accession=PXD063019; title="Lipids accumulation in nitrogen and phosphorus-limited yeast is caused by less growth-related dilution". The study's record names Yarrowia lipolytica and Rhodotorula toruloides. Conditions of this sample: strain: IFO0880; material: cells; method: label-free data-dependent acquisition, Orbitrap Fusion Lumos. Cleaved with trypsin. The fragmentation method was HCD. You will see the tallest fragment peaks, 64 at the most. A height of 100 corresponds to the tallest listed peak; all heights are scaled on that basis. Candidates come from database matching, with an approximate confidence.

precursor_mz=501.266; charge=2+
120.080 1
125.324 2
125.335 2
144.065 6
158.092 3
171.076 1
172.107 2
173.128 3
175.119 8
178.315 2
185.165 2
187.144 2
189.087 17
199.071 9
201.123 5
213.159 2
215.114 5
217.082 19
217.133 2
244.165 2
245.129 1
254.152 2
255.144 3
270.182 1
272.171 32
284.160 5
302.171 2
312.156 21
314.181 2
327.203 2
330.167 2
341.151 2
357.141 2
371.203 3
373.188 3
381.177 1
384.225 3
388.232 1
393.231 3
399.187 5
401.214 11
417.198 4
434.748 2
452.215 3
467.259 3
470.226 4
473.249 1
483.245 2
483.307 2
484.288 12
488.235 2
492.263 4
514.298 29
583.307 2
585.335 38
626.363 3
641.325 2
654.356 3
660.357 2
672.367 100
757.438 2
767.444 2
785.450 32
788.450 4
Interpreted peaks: 672.367 = y6; 585.335 = y5; 785.450 = y7; 272.171 = y2; 514.298 = y4; 312.156 = b3-18; 217.082 = b2; 189.087 = a2; 401.214 = y3; 199.071 = b2-18; 175.119 = y1; 399.187 = b4-18; 201.123 = int LS; 417.198 = b4; 470.226 = b5-18; 492.263 = parent-18^2; 384.225 = y7-18^2; 393.231 = y7^2; 255.144 = y2-17; 654.356 = y6-18; 173.128 = int LS-28; 158.092 = y1-17; 330.167 = b3; 488.235 = b5; 434.748 = y8-18^2; 767.444 = y7-18; 302.171 = a3; 583.307 = b6-18
Match: DTLSALEPR
P(correct): 0.99
Elemental formula: C42H72N12O16
Calculated mass: 1000.5189 Da
Explained intensity: 80%
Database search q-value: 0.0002